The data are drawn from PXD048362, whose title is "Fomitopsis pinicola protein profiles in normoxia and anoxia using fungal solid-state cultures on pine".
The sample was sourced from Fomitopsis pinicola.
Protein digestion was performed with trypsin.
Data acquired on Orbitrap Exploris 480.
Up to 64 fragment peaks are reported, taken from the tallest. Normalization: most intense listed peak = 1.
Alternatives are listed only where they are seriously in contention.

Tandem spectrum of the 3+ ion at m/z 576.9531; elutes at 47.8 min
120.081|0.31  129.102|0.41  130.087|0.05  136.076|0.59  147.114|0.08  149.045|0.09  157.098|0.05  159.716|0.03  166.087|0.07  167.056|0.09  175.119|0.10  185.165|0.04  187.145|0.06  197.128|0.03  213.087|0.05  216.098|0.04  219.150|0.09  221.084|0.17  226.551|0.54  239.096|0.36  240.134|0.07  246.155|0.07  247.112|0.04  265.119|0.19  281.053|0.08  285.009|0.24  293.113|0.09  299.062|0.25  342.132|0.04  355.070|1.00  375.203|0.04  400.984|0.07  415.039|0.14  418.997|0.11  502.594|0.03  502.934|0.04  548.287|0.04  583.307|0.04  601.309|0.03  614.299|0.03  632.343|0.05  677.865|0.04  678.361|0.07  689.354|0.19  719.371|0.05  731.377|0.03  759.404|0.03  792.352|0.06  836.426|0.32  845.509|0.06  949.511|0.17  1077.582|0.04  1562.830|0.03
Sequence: YEETEKLFGGSIEAR
Confidence: 0.50
Competing matches: YEETEKIFGGSIEAR, probability 0.50
Measured neutral mass: 1727.837 Da
Fragment matches for the leading candidate:
imm F	120.081
imm Y	136.076
y1	175.119
y2	246.155
a2	265.119
b2	293.113
y3	375.203
y6	632.343
y7	689.354
y8	836.426
y9	949.511